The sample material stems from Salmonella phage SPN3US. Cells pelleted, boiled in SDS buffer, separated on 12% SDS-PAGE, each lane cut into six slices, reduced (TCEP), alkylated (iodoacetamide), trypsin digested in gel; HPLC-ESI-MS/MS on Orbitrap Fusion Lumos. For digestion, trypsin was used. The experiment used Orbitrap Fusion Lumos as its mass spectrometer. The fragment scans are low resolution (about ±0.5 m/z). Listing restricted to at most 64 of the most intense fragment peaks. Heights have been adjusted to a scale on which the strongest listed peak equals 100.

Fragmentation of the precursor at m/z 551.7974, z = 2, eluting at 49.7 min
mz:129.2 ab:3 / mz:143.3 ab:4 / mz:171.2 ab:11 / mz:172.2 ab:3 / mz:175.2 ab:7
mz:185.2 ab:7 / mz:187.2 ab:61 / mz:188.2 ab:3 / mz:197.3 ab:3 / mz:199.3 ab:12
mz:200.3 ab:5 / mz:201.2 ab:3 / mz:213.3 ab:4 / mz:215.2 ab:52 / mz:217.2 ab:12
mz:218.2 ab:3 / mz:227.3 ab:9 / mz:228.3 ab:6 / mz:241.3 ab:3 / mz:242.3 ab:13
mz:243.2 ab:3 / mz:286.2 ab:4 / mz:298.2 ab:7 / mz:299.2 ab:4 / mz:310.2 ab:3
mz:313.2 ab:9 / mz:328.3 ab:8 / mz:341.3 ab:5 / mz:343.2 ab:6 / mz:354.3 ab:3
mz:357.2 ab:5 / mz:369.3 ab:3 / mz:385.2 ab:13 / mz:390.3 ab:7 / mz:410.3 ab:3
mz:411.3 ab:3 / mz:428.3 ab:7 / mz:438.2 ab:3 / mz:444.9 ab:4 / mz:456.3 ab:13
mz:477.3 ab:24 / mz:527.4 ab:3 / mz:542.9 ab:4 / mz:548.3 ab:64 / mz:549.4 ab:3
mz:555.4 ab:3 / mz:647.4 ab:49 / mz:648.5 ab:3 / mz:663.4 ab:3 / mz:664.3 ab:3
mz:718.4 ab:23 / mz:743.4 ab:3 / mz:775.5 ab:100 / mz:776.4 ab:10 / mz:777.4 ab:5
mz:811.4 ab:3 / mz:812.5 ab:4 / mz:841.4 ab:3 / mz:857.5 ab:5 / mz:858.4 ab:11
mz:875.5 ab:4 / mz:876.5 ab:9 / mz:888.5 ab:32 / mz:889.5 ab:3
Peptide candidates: {"DVLGAVASSQR": "secure, 99%"}
Modified residues: none
Formula: C45H79N15O17
Calculated monoisotopic mass: 1101.5778 Da
Share of listed intensity explained: 70%
Bond coverage: 8 of 10
From protein: Putative DNA-directed RNA polymerase beta subunit 5 (SPN3US_0241, G5DEY4)
Position in protein: 464-474
Precursor neutral mass: 1101.580 Da
Matched peaks: 175.2 is y_1; 390.3 is y_3; 477.3 is y_4; 548.3 is y_5; 647.4 is y_6; 718.4 is y_7; 775.5 is y_8; 888.5 is y_9; 215.2 is b_2; 328.3 is b_3; 385.2 is b_4; 456.3 is b_5; 555.4 is b_6; 286.2 is y_2-17; 310.2 is b_3-18; 438.2 is b_5-18; 187.2 is a_2; 357.2 is a_4; 428.3 is a_5; 527.4 is a_6; 549.4 is y_5 M+1; 648.5 is y_6 M+1; 776.4 is y_8 M+1; 889.5 is y_9 M+1